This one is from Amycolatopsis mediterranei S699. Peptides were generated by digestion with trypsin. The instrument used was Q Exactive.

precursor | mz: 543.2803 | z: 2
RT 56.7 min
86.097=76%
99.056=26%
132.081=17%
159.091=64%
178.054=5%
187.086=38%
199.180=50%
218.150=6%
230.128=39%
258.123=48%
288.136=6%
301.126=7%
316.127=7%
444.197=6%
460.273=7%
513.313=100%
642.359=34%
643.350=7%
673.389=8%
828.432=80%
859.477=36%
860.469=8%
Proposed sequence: AWWEPLAGR, strong
Formula: C52H72N14O12
Precursor mass error: +0.6 ppm
Share of listed intensity explained: 68%
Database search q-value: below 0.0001
Protein: dTDP-glucose 4,6-dehydratase (RAM_05125, A0A9R0NS09)
Precursor neutral mass: 1084.546 Da
Peaks accounted for:
86.10: L/I immonium
159.09: W immonium
230.13: a2
258.12: b2
288.14: int(WE-CO)
316.13: int(WE)
444.20: b3
513.31: y5
642.36: y6
828.43: y7